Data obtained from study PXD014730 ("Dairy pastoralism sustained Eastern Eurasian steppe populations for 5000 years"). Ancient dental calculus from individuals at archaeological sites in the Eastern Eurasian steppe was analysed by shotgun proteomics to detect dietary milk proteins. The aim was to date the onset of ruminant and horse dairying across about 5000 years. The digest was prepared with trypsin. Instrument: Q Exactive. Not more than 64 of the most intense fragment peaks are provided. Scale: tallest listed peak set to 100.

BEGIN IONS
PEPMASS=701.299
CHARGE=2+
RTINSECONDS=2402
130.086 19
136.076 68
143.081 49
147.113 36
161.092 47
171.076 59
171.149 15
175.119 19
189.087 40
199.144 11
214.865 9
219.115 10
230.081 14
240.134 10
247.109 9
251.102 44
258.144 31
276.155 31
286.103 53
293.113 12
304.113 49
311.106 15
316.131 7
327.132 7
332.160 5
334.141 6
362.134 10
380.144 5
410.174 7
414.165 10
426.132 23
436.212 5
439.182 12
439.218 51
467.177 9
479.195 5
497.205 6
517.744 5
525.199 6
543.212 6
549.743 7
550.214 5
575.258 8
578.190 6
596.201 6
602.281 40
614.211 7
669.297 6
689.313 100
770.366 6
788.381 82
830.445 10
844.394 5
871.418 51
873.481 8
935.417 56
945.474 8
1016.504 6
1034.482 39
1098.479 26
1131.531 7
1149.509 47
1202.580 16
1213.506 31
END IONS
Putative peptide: STDYM(ox)VSYYEK (0.99)
Elemental formula: C62H88N12O23S
Calculated monoisotopic mass: 1400.5806 Da
Matched intensity: 84%
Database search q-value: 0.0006
Annotated peaks:
ion	m/z
y5+	689.313
y6+	788.381
immonium Y	136.076
b2-H2O+	171.076
y7+	935.417
b3-H2O+	286.103
y3+	439.218
y7-CH4SO+	871.418
b3+	304.113
a2+	161.092
y9-CH4SO+	1149.509
SY internal	251.102
b2+	189.087
y4+	602.281
y8-CH4SO+	1034.482
y1+	147.113
y9+	1213.506
y2-H2O+	258.144
y2+	276.155
y8+	1098.479
DYM(ox) internal	426.132
y1-NH3+	130.086
YM(ox) internal	311.106
a4+	439.182
YE internal	293.113
SYY internal	414.165
M(ox)V-CO internal	219.115
TDY-H2O internal	362.134
M(ox)V internal	247.109
b4+	467.177
M(ox)VS-H2O internal	316.131
b5+	614.211
YY internal	327.132
y8++	549.743
YM(ox)V internal	410.174
b5-H2O+	596.201
y6-H2O+	770.366
M(ox)VS internal	334.141
YM(ox)VS internal	497.205
precursor-CH4SO++	669.297
DYM(ox)V internal	525.199
y8-CH4SO++	517.744
TDY internal	380.144
b5-CH4SO+	550.214